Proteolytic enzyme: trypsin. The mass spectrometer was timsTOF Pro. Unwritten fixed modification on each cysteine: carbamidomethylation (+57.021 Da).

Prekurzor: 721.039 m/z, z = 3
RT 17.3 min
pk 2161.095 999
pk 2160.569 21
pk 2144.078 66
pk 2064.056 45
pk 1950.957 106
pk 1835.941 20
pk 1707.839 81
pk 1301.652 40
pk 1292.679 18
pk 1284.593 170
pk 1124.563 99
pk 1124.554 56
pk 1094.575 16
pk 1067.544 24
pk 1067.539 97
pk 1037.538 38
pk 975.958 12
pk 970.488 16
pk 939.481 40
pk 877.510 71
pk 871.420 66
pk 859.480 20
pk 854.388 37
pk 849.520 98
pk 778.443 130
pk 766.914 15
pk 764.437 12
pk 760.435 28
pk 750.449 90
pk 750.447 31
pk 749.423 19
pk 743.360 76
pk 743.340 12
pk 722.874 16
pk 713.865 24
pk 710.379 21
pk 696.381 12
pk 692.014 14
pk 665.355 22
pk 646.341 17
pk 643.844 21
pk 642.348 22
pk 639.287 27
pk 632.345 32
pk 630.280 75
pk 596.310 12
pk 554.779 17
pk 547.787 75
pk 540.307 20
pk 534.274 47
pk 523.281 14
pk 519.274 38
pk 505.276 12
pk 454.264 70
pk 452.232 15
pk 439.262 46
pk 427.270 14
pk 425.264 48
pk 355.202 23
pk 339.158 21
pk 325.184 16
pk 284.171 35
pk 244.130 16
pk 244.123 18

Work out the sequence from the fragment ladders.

Given a precursor m/z of 721.039 and a charge of 3+, the neutral mass equals 2160.095 Da.

Reading from the C-terminal end, the y series starts at water plus a proton (19.018):
y2 284.171: +265.153 = a gap (could be H + K, in either order)
y4 630.280: +346.109 = a gap (could be C(+57.02) + W, in either order)
y5 743.360: +113.080 = L/I
y6 871.420: +128.060 = Q
y7 970.488: +99.068 = V
y8 1067.544: +97.056 = P
y9 1124.563: +57.019 = G
y10 1284.593: +160.030 = C(+57.02)
y 1707.839: +423.246 = a gap, not read here
y 1835.941: +128.102 = K
y 1950.957: +115.016 = D
y 2064.056: +113.099 = L/I
MH+ exceeds the last y ion by 97.05, corresponding to P

b series, read from the N-terminus, beginning at a proton (1.007):
b 454.264: +453.257 = a gap, not read here
b 665.355: +211.091 = a gap (could be N + P, in either order)
b 778.443: +113.088 = L/I
b 877.510: +99.067 = V
b 1037.538: +160.028 = C(+57.02)

The steps fix PLDK(211.091 Da)LVCGPVQL(346.109 Da)(265.153 Da), where a mass stands for residues that they leave open. L is written for L/I.

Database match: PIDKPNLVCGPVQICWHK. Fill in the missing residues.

Gap 211.091 -> PN (211.096)
Gap 346.109 -> C[Carbamidomethyl]W (346.110)
Gap 265.153 -> HK (265.154)
Whole peptide: calculated 2160.097 Da, measured 2160.095.

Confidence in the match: very high, 99%
Fragment ions: 244.130 [internal-DK], 284.171 [y2], 325.184 [internal-PNL], 439.262 [b8^2+], 454.264 [b4], 519.274 [b9^2+], 534.274 [y8^2+], 547.787 [b10^2+], 596.310 [b11^2+], 630.280 [y4], 665.355 [b6], 743.360 [y5], 750.449 [a7], 760.435 [b7-18], 778.443 [b7], 849.520 [a8], 854.388 [y6-17], 871.420 [y6], 877.510 [b8], 970.488 [y7], 1037.538 [b9], 1067.544 [y8], 1124.563 [y9], 1284.593 [y10], 1707.839 [y14], 1835.941 [y15], 1950.957 [y16], 2064.056 [y17], 2161.095 [precursor]